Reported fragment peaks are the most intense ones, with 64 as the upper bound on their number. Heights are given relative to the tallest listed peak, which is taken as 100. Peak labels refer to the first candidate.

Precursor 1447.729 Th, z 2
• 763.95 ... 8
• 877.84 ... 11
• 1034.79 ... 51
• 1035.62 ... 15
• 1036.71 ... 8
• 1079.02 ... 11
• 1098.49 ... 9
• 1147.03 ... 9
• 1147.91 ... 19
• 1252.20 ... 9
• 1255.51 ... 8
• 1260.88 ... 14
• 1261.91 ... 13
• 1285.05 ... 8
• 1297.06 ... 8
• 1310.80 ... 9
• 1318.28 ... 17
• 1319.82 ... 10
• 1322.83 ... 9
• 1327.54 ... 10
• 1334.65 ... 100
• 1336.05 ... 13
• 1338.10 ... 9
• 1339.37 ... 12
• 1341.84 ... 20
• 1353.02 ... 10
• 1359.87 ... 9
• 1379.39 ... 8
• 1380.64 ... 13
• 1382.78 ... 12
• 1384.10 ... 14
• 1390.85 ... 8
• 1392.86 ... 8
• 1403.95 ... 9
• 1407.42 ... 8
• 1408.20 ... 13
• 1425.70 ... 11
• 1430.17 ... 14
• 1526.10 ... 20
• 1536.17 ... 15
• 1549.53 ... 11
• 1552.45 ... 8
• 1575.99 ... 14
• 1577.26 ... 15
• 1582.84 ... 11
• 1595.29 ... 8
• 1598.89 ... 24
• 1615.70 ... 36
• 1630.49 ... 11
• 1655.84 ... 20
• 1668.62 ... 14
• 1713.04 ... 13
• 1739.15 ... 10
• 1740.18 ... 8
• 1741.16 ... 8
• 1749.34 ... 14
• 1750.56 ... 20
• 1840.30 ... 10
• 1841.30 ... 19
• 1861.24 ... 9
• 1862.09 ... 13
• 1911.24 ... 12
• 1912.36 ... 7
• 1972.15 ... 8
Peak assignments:
1034.79,y9
1035.62,y9 13C
1147.91,y10
1260.88,y11
1261.91,y11 13C
1319.82,b12
1341.84,y24++
1575.99,y14
1739.15,y15
1740.18,y15 13C
1840.30,y16
1861.24,b17
1862.09,b17 13C
1911.24,y17
1912.36,y17 13C
Call: VIENANVIMATYEDALLGDVQVYPEK
Conf.: 90%
Could also be: nothing close
Mods: none
Elemental formula: C129H204N30O43S
Monoisotopic mass: 2893.4419 Da
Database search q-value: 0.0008
Observed mass: 2893.443 Da
Residues the ladder does not order: V1-I2, E3-M9, E13-A15, G18-K26

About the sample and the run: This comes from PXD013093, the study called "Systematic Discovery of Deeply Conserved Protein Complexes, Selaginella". In terms of species, the sample is from Selaginella moellendorffii. Sample conditions: run type: fraction series; material: green tissue; extract: native protein extract, size exclusion chromatography; fraction: SEC fraction 04. Proteolysis: trypsin. Instrument | Orbitrap Fusion Lumos. Expect fragment mass errors of up to 0.5 m/z.